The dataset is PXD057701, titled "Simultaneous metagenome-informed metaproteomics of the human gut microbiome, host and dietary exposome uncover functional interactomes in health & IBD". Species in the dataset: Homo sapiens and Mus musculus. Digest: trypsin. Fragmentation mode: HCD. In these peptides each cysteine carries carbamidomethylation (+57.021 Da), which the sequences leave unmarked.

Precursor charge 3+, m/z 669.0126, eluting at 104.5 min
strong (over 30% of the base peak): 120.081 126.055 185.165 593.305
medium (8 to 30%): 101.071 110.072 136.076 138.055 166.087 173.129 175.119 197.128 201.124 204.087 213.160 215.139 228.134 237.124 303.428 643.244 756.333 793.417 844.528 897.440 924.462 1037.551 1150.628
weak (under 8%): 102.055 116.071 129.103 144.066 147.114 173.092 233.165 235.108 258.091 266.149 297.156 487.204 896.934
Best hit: VLFDGDAHILMSIPSSFR (confidence 90%)
Calculated mass: 2004.0139 Da
Matched intensity: 54%
Bond coverage: 7 of 17
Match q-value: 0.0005
Protein's organism: Mus musculus
Neutral mass: 2004.016 Da
Stretches of unproven order: V1-L2, F3-H8, S12-I13, P14-F17
Peak annotations: 175.119 (y1), 593.305 (y5), 297.156 (y5(2+)), 793.417 (y7), 924.462 (y8), 1037.551 (y9), 1150.628 (y10), 896.934 (y16(2+)), 213.160 (b2), 185.165 (a2), 173.129 (int(SI-CO)), 201.124 (int(SI)), 235.108 (int(SF)), 110.072 (imm(H)), 120.081 (imm(F)), 897.440 (y16(2+) M+1)